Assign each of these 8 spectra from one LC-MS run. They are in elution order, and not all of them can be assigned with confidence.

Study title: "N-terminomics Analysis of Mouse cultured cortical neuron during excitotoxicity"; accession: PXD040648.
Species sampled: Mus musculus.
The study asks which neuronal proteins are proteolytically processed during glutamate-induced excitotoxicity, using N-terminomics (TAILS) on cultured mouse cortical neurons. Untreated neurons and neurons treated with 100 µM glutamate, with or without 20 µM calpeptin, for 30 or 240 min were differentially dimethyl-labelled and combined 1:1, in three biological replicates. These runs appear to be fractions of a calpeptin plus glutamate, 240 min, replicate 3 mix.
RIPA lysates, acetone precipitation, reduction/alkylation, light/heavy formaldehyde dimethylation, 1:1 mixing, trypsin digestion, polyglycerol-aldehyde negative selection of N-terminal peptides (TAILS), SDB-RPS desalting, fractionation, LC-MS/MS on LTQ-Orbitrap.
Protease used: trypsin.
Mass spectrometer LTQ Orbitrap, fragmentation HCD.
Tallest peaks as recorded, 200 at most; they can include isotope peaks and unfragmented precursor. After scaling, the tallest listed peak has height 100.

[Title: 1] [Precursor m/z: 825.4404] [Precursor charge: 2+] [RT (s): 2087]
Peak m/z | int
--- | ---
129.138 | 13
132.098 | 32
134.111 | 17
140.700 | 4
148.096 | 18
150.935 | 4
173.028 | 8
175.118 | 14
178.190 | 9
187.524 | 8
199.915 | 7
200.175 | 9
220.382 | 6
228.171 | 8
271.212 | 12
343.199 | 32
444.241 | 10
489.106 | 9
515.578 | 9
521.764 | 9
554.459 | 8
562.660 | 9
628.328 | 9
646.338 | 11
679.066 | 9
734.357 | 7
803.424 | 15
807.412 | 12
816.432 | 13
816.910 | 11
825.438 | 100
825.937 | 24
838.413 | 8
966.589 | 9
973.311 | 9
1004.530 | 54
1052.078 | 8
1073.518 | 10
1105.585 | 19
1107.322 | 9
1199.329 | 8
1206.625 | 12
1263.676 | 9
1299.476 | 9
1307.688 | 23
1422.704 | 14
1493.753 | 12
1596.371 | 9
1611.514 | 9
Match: [Dimethyl]-KADTTTPTTSAITASR
Chance of being right: 35%
Lower-ranked matches: K[Dimethyl]ADTTTPTTSAITASR (confidence 5%); something unlisted (confidence 60%)
These differ only in where the modification sits.
Measured neutral mass: 1648.866 Da
Peak labels (top candidate): 175.118 = y1 +R, 1004.530 = y10, 1105.585 = y11 +T, 1206.625 = y12 +T, 1307.688 = y13 +T, 1422.704 = y14 +D, 1493.753 = y15 +A, 228.171 = b2 +[Dimethyl]-KA, 343.199 = b3 +D, 444.241 = b4 +T, 646.338 = b6 +TT, 628.328 = b6-H2O, 129.138 = a1, 200.175 = a2, 816.432 = prec-H2O^2, 816.910 = prec-NH3^2, 825.438 = prec^2, 825.937 = prec^2+i

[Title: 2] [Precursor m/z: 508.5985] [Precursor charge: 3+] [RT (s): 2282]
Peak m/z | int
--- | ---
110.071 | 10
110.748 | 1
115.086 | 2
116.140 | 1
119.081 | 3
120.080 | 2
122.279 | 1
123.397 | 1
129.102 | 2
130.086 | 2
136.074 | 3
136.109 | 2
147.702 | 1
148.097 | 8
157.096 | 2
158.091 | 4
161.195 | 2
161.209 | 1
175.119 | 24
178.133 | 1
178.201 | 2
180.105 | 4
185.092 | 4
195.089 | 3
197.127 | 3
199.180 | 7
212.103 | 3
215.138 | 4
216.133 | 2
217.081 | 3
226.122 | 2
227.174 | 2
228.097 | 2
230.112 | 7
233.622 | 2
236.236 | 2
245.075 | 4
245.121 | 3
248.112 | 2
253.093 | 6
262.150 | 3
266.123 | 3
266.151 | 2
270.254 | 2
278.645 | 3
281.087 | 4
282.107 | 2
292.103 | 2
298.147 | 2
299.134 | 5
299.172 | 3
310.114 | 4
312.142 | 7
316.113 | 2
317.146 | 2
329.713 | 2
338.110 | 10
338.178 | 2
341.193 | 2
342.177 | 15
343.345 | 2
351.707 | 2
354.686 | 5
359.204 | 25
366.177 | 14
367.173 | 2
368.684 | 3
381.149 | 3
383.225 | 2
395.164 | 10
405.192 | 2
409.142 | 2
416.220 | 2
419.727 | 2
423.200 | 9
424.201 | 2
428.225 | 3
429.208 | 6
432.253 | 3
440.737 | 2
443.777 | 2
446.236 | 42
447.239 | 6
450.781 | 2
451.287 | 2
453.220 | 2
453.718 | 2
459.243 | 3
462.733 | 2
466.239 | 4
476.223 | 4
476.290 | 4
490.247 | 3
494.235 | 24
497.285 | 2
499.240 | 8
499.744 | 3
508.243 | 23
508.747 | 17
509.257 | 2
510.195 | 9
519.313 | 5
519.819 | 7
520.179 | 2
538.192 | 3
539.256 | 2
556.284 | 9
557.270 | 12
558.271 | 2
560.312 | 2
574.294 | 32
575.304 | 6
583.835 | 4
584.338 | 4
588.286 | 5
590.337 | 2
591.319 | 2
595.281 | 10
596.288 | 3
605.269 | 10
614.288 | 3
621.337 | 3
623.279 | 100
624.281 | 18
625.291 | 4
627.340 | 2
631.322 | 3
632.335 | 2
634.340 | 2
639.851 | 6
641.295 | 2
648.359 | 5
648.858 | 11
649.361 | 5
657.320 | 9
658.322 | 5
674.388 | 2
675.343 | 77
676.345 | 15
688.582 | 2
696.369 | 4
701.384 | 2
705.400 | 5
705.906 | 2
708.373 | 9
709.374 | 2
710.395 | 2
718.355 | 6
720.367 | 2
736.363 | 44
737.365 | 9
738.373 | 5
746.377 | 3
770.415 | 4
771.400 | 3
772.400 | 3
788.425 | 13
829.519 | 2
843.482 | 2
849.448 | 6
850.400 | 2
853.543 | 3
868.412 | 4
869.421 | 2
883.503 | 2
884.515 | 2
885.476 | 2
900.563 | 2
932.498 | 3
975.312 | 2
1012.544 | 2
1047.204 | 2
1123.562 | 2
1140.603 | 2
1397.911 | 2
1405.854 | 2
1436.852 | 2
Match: not identified
Measured neutral mass: 1522.774 Da

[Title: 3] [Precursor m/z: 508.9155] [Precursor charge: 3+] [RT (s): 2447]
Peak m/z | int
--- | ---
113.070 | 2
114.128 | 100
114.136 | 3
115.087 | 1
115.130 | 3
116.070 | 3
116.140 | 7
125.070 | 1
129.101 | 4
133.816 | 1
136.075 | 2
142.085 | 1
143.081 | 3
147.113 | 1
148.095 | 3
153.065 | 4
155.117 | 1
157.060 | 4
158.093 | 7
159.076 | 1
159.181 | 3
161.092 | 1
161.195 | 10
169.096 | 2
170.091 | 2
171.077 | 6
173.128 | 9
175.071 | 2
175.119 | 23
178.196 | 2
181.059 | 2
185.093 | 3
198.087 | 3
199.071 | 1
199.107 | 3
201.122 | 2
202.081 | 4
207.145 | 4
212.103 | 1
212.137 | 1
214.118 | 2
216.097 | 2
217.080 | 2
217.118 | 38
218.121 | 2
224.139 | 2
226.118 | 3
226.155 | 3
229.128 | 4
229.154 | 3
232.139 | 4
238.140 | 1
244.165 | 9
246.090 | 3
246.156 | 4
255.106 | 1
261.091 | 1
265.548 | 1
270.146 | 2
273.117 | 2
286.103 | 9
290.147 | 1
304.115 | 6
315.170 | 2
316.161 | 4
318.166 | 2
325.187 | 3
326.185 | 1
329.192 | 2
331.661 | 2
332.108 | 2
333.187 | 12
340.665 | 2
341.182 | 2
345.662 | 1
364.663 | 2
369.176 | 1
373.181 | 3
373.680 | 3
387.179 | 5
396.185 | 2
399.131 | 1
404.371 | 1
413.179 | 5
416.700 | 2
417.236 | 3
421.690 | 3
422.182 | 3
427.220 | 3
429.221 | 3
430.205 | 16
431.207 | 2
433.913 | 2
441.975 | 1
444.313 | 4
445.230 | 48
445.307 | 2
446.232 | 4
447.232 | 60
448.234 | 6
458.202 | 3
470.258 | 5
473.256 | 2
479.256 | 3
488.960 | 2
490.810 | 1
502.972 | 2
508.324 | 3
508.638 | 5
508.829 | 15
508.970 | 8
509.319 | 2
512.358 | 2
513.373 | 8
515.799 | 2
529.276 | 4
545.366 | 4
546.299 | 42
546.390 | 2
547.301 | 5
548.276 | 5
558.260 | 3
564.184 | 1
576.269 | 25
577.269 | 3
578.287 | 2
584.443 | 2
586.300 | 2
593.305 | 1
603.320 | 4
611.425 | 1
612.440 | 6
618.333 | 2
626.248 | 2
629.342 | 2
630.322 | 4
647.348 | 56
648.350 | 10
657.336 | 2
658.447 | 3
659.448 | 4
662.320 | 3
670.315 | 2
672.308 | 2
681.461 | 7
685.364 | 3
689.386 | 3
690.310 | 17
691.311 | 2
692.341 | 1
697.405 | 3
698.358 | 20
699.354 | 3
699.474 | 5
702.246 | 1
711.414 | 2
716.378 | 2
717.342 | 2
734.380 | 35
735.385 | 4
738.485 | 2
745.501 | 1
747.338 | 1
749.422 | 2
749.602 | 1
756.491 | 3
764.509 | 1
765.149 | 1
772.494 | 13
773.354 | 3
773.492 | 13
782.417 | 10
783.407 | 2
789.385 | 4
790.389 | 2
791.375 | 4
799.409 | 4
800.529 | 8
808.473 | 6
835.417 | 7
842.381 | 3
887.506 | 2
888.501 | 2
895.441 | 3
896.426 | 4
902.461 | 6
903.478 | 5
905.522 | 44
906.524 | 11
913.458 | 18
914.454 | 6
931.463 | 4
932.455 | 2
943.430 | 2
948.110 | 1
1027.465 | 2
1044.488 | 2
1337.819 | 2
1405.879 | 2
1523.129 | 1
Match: [Dimethyl]-LSSEMNTSTVNSAR
Chance of being right: 90%
Elemental formula: C60H105N19O25S
Explained intensity: 52%
From protein: Lamin-B1 (Lmnb1, P14733)
Measured neutral mass: 1523.725 Da
Peak labels: 175.119 = y1 +R, 246.156 = y2 +A, 333.187 = y3 +S, 447.232 = y4 +N, 546.299 = y5 +V, 647.348 = y6 +T, 734.380 = y7 +S, 835.417 = y8 +T, 229.154 = b2 +[Dimethyl]-LS, 445.230 = b4 +SE, 576.269 = b5 +M, 690.310 = b6 +N, 158.093 = y1-NH3, 229.128 = y2-NH3, 316.161 = y3-NH3, 429.221 = y4-H2O, 430.205 = y4-NH3, 529.276 = y5-NH3, 629.342 = y6-H2O, 630.322 = y6-NH3, 315.170 = y6-H2O^2, 716.378 = y7-H2O, 717.342 = y7-NH3, 931.463 = y9-H2O, 932.455 = y9-NH3, 427.220 = b4-H2O, 558.260 = b5-H2O, 672.308 = b6-H2O, 773.354 = b7-H2O, 114.128 = a1, 417.236 = a4, 548.276 = a5, 662.320 = a6, 157.060 = int(SS-H2O), 159.076 = int(SA), 173.128 = int(TV-CO), 175.071 = int(SS), 198.087 = int(NT-H2O), 199.071 = int(SE-H2O), 201.122 = int(TV), 202.081 = int(NS), 214.118 = int(VN), 216.097 = int(NT), 217.080 = int(SE), 246.090 = int(MN), 261.091 = int(EM), 273.117 = int(NSA), 286.103 = int(SSE-H2O), 304.115 = int(SSE), 115.130 = a1+i, 431.207 = y4-NH3+i, 446.232 = b4+i, 448.234 = y4+i, 547.301 = y5+i, 577.269 = b5+i, 648.350 = y6+i, 691.311 = b6+i, 735.385 = y7+i

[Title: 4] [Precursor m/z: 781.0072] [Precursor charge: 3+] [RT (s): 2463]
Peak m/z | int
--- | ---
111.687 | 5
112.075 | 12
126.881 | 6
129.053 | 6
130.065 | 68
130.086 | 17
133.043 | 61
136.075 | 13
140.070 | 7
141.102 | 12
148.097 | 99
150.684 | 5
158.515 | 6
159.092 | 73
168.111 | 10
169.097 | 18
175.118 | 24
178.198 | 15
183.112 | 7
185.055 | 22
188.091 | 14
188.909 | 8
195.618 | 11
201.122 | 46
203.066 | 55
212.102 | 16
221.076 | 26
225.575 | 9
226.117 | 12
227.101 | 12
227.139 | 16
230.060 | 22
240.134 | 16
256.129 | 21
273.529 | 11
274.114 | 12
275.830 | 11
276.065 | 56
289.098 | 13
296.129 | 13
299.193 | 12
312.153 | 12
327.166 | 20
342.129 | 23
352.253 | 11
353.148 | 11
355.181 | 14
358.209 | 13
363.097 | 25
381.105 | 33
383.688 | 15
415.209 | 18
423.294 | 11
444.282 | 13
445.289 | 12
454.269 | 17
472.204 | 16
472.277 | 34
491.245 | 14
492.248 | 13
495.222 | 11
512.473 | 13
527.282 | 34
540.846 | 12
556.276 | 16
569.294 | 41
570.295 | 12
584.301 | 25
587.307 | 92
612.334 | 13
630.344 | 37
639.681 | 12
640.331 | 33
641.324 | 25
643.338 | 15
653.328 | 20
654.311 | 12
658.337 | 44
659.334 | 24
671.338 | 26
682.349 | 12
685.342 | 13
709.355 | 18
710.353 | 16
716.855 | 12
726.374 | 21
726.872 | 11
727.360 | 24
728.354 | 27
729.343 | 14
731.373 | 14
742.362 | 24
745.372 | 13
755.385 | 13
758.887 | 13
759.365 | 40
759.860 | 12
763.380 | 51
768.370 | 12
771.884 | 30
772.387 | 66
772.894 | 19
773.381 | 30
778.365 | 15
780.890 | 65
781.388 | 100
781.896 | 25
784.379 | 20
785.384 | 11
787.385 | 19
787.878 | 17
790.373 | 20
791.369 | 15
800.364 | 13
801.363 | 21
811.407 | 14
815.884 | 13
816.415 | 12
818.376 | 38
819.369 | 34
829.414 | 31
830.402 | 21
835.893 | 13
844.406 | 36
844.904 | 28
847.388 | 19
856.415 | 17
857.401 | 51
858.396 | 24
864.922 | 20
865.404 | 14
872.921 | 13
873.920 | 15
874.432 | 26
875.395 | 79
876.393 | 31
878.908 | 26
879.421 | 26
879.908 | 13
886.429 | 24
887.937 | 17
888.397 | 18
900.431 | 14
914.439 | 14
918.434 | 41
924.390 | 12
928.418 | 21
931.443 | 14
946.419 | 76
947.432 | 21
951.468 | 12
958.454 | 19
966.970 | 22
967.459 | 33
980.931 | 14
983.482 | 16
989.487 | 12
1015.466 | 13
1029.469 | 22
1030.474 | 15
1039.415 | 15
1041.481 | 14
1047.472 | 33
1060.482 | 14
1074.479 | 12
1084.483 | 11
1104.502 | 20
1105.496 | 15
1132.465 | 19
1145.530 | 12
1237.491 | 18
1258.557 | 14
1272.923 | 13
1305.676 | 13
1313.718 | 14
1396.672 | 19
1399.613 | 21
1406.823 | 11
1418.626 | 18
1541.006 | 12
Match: EVSK[Dimethyl]DAC[Carbamidomethyl]GATGPTDK[Dimethyl]GGSWC[Carbamidomethyl]DS
Chance of being right: 85%
Lower-ranked matches: something unlisted (confidence 15%)
Elemental formula: C95H149N27O38S2
Explained intensity: 37%
From protein: PRKCA-binding protein (Pick1, Q62083)
Measured neutral mass: 2340.000 Da
Peak labels: 221.076 = y2 +DS, 381.105 = y3 +C[Carbamidomethyl], 924.390 = y8, 1039.415 = y9 +D, 1237.491 = y11 +PT, 472.277 = b4, 587.307 = b5 +D, 658.337 = b6 +A, 818.376 = b7 +C[Carbamidomethyl], 875.395 = b8 +G, 946.419 = b9 +A, 1047.472 = b10 +T, 1104.502 = b11 +G, 787.385 = b15^2, 815.884 = b16^2 +G, 844.406 = b17^2 +G, 203.066 = y2-H2O, 363.097 = y3-H2O, 454.269 = b4-H2O, 569.294 = b5-H2O, 640.331 = b6-H2O, 641.324 = b6-NH3, 800.364 = b7-H2O, 928.418 = b9-H2O, 1029.469 = b10-H2O, 1399.613 = b14-H2O, 778.365 = b15-H2O^2, 835.893 = b17-NH3^2, 878.908 = b18-H2O^2, 879.421 = b18-NH3^2, 201.122 = a2, 444.282 = a4, 630.344 = a6, 790.373 = a7, 918.434 = a9, 256.129 = int(TGP), 289.098 = int(AC[Carbamidomethyl]G), 327.166 = int(ATGP), 358.209 = int(K[Dimethyl]GGS), 527.282 = int(PTDK[Dimethyl]G), 584.301 = int(PTDK[Dimethyl]GG), 133.043 = immonium C(cam), 159.092 = immonium W, 570.295 = b5-H2O+i, 844.904 = b17^2+i, 876.393 = b8+i, 1030.474 = b10-H2O+i, 1105.496 = b11+i

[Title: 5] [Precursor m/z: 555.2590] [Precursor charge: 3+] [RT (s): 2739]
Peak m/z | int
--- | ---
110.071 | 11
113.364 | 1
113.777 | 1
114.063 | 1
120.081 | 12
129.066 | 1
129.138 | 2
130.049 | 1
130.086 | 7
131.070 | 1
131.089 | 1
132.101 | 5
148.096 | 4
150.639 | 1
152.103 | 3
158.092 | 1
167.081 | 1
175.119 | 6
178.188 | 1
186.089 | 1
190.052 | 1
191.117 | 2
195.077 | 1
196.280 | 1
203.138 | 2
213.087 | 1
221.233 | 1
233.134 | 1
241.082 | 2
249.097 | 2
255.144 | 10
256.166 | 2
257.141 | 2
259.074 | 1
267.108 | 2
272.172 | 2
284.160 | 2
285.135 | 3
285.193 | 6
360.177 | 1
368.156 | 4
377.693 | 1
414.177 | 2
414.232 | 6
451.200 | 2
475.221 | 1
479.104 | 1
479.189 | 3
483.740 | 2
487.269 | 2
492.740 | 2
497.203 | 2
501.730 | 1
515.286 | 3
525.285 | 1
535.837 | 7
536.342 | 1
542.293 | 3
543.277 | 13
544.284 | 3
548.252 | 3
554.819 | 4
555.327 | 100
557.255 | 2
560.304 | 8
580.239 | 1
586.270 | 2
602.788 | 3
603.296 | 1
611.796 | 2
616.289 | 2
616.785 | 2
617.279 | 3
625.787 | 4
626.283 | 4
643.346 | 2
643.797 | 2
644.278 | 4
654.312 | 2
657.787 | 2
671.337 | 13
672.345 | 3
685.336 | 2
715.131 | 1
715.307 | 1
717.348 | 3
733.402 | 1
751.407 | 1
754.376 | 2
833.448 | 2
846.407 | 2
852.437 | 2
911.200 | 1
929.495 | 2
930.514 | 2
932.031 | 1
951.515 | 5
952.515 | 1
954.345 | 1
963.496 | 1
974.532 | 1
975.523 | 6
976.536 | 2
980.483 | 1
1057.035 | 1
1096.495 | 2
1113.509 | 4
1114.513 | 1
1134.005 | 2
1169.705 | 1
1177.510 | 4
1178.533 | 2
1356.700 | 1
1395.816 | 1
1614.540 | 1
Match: K[Dimethyl]QEEQM[Oxidation]ETEHFAL
Chance of being right: 85%
Lower-ranked matches: something unlisted (confidence 15%)
Elemental formula: C71H110N18O26S
Explained intensity: 28%
From protein: PC4 and SFRS1-interacting protein (Psip1, A2BI12)
Measured neutral mass: 1662.755 Da
Peak labels: 132.101 = y1 +L, 203.138 = y2 +A, 487.269 = y4 +HF, 717.348 = y6 +TE, 846.407 = y7 +E, 285.193 = b2 +K[Dimethyl]Q, 414.232 = b3 +E, 543.277 = b4 +E, 671.337 = b5 +Q, 1177.510 = b9, 657.787 = b10^2 +H, 654.312 = b5-NH3, 754.376 = b6-CH4SO, 1113.509 = b9-CH4SO, 580.239 = b9-H2O^2, 129.138 = a1, 515.286 = a4, 643.346 = a5, 368.156 = int(TEH), 414.177 = int(EHF), 497.203 = int(ETEH), 110.071 = immonium H, 120.081 = immonium F, 544.284 = b4+i, 672.345 = b5+i, 1114.513 = b9-CH4SO+i

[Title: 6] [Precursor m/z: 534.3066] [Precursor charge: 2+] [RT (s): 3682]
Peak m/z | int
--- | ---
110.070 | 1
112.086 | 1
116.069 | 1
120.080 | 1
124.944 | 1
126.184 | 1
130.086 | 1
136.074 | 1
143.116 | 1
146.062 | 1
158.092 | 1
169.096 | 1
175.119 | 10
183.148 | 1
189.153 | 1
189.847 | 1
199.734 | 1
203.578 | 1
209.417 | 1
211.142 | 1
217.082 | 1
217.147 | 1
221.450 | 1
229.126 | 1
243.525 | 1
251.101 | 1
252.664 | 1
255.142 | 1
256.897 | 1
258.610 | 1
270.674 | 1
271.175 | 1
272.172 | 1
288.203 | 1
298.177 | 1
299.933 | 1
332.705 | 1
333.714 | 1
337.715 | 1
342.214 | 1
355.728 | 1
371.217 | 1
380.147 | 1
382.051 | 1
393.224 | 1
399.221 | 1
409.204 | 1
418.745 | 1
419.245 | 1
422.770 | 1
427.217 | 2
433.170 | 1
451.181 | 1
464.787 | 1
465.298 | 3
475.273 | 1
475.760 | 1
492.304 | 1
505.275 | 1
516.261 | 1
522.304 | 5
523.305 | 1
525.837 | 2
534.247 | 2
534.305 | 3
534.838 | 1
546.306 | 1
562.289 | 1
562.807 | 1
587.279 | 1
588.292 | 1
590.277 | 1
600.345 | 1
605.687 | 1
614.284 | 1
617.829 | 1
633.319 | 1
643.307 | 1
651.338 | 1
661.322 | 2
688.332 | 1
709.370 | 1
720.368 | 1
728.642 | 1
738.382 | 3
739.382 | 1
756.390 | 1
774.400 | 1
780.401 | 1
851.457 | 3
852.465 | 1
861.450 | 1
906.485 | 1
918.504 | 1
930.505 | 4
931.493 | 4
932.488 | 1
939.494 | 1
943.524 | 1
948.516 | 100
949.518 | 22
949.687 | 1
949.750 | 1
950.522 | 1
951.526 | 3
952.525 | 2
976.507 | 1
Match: [Dimethyl:2H(4)]-SPLSEYALR
Chance of being right: 90%
Elemental formula: C48H74[2H]4N12O15
Explained intensity: 77%
From protein: Small ribosomal subunit protein mS33 (Mrps33, Q9D2R8)
Measured neutral mass: 1066.599 Da
Peak labels: 175.119 = y1 +R, 288.203 = y2 +L, 522.304 = y4 +YA, 651.338 = y5 +E, 738.382 = y6 +S, 851.457 = y7 +L, 948.516 = y8 +P, 217.147 = b2 +[Dimethyl:2H(4)]-SP, 546.306 = b5 +LSE, 709.370 = b6 +Y, 780.401 = b7 +A, 158.092 = y1-NH3, 271.175 = y2-NH3, 342.214 = y3-NH3, 505.275 = y4-NH3, 720.368 = y6-H2O, 930.505 = y8-H2O, 931.493 = y8-NH3, 189.153 = a2, 534.305 = prec^2, 183.148 = int(PL-CO), 211.142 = int(PL), 217.082 = int(SE), 298.177 = int(PLS), 380.147 = int(SEY), 427.217 = int(PLSE), 451.181 = int(SEYA), 661.322 = int(PLSEYA), 112.086 = immonium R-NH3, 136.074 = immonium Y, 523.305 = y4+i, 739.382 = y6+i, 852.465 = y7+i, 949.518 = y8+i, 950.522 = y8+2i

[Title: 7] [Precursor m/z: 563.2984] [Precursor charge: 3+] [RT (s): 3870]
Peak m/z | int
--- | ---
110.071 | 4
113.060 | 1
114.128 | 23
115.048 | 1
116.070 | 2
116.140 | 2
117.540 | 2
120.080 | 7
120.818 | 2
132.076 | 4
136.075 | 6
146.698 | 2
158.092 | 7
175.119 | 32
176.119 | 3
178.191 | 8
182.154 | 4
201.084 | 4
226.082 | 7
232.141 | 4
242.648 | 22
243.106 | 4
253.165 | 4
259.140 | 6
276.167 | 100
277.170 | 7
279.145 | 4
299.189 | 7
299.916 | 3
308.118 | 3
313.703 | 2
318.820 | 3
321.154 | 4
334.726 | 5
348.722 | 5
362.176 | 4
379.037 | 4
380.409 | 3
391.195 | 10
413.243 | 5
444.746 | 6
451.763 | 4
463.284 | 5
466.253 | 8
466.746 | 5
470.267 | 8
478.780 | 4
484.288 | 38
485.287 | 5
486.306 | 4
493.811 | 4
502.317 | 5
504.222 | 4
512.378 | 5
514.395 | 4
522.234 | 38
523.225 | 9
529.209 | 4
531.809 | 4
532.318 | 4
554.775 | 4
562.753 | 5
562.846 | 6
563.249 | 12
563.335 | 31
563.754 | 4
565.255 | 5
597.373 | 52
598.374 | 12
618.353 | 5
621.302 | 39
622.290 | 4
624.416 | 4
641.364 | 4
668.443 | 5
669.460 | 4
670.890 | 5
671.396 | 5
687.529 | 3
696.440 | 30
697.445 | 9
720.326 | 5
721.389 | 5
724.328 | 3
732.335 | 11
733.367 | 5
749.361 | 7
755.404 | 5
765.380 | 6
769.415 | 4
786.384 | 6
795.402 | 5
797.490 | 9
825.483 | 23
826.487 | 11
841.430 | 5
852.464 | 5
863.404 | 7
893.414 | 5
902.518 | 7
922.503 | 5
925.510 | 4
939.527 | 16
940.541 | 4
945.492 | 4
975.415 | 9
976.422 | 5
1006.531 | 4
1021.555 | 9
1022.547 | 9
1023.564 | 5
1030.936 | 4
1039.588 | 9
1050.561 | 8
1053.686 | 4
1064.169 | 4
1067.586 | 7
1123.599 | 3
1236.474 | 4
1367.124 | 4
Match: IR[Dimethyl]ADIVENQVMDTR
Chance of being right: 70%
Lower-ranked matches: something unlisted (confidence 30%)
Measured neutral mass: 1686.873 Da
Peak labels: 175.119 = y1 +R, 276.167 = y2 +T, 391.195 = y3 +D, 522.234 = y4 +M, 621.302 = y5 +V, 749.361 = y6 +Q, 863.404 = y7 +N, 484.288 = b4, 242.648 = b4^2, 597.373 = b5 +I, 299.189 = b5^2, 696.440 = b6 +V, 348.722 = b6^2, 825.483 = b7 +E, 413.243 = b7^2, 939.527 = b8 +N, 470.267 = b8^2, 1067.586 = b9 +Q, 158.092 = y1-NH3, 259.140 = y2-NH3, 504.222 = y4-H2O, 732.335 = y6-NH3, 975.415 = y8-NH3, 922.503 = b8-NH3, 1050.561 = b9-NH3, 668.443 = a6, 797.490 = a7, 1039.588 = a9, 277.170 = y2+i, 485.287 = b4+i, 598.374 = b5+i, 697.445 = b6+i, 826.487 = b7+i, 976.422 = y8-NH3+i

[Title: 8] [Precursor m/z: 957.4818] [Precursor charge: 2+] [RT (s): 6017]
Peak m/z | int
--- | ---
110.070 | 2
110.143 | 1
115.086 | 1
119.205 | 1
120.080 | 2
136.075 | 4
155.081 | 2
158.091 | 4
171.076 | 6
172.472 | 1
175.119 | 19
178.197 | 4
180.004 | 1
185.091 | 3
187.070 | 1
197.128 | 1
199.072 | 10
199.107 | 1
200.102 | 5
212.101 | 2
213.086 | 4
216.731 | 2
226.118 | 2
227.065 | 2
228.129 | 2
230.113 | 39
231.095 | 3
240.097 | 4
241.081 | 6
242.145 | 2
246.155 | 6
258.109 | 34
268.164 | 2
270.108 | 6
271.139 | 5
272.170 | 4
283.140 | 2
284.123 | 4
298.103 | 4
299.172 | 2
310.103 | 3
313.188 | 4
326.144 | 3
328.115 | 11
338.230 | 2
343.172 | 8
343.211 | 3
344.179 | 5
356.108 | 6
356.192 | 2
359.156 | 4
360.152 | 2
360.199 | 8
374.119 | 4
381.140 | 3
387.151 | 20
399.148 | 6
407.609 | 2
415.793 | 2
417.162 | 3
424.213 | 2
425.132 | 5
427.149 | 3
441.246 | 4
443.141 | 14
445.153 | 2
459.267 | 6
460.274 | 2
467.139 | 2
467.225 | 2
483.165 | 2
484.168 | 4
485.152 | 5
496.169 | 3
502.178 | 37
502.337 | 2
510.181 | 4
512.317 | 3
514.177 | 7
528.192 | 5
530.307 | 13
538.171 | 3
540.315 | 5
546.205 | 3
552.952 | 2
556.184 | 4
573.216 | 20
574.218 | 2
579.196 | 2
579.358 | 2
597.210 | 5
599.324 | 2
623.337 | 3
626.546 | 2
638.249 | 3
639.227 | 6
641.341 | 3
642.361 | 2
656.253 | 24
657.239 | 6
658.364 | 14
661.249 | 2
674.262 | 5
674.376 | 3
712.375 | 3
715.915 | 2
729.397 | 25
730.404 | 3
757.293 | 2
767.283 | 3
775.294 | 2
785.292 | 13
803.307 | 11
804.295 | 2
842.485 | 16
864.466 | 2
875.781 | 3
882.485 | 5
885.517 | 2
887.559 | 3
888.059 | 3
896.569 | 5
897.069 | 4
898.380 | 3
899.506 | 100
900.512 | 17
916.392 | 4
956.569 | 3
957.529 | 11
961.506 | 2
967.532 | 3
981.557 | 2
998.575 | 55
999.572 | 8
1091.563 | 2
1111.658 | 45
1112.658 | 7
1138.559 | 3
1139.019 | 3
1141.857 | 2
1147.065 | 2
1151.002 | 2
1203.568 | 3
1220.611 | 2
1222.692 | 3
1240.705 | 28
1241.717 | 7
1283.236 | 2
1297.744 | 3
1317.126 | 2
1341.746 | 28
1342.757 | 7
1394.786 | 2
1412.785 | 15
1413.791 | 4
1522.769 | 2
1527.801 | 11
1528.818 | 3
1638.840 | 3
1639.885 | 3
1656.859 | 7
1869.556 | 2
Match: NE[Methyl]EDATELVGLAQAVNAR
Chance of being right: 90%
Elemental formula: C79H132N24O31
Explained intensity: 70%
From protein: Ubiquitin-like modifier-activating enzyme 1 (Uba1, Q02053)
Measured neutral mass: 1912.949 Da
Peak labels: 175.119 = y1 +R, 246.155 = y2 +A, 360.199 = y3 +N, 459.267 = y4 +V, 530.307 = y5 +A, 658.364 = y6 +Q, 729.397 = y7 +A, 842.485 = y8 +L, 899.506 = y9 +G, 998.575 = y10 +V, 1111.658 = y11 +L, 1240.705 = y12 +E, 1341.746 = y13 +T, 1412.785 = y14 +A, 1527.801 = y15 +D, 1656.859 = y16 +E, 258.109 = b2 +NE[Methyl], 387.151 = b3 +E, 502.178 = b4 +D, 573.216 = b5 +A, 674.262 = b6 +T, 803.307 = b7 +E, 916.392 = b8 +L, 158.091 = y1-NH3, 343.172 = y3-NH3, 641.341 = y6-NH3, 712.375 = y7-NH3, 882.485 = y9-NH3, 981.557 = y10-NH3, 1222.692 = y12-H2O, 1394.786 = y14-H2O, 1638.840 = y16-H2O, 240.097 = b2-H2O, 241.081 = b2-NH3, 484.168 = b4-H2O, 485.152 = b4-NH3, 556.184 = b5-NH3, 656.253 = b6-H2O, 657.239 = b6-NH3, 785.292 = b7-H2O, 898.380 = b8-H2O, 230.113 = a2, 359.156 = a3, 187.070 = int(DA), 200.102 = int(AQ), 271.139 = int(AQA), 299.172 = int(QAV), 313.188 = int(LAQ), 344.179 = int(TEL), 356.192 = int(AVNA), 417.162 = int(EDAT), 460.274 = y4+i, 574.218 = b5+i, 730.404 = y7+i, 900.512 = y9+i, 999.572 = y10+i, 1112.658 = y11+i, 1241.717 = y12+i, 1342.757 = y13+i, 1413.791 = y14+i